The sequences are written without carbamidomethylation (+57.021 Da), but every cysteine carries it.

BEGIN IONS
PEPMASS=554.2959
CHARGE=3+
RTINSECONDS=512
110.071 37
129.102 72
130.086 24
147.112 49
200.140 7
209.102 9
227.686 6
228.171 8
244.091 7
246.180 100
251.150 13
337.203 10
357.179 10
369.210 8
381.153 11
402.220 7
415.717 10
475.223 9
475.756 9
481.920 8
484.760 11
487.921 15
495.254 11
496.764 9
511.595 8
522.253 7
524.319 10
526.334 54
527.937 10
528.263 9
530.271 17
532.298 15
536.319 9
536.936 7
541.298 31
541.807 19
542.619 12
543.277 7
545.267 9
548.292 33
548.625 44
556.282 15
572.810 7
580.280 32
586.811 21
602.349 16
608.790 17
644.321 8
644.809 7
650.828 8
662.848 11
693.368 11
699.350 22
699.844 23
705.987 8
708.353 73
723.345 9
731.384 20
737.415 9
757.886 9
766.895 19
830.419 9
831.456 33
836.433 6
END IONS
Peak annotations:
147.112	y1+
246.180	y2+
602.349	y5+
831.456	y7+
484.760	y8++
541.298	y9++
662.848	y11++
731.384	y12++
487.921	y12+++
766.895	y13++
511.595	y13+++
200.140	b2+
337.203	b3+
580.280	b5+
693.368	b6+
830.419	b7+
415.717	b7++
530.271	b9++
586.811	b10++
708.353	b12++
757.886	b13++
129.102	y1-H2O+
130.086	y1-NH3+
228.171	y2-H2O+
475.756	y8-H2O++
532.298	y9-H2O++
699.350	b12-H2O++
699.844	b12-NH3++
548.292	precursor-H2O+++
548.625	precursor-NH3+++
209.102	internal-AH
244.091	internal-QD
251.150	internal-IH
357.179	internal-QDI
381.153	internal-HQD
110.071	immonium H
Sequences that fit:
  KAHQDIHTQLQDVK (0.99)
Mods: none; Formula: C71H117N23O23; Theoretical neutral mass: 1659.8693 Da; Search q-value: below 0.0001; Protein's organism: Homo sapiens; Precursor neutral mass: 1659.866 Da; Order taken from the database: Q4-D5, T8-Q9, Q11-D12

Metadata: Organism(s): Homo sapiens. Recorded for this sample: material: colon biopsy tissue; clinical group: severe ulcerative colitis; treatment: none (no infliximab history). Proteins were cut into peptides with trypsin. Instrument: Orbitrap Exploris 480, HCD.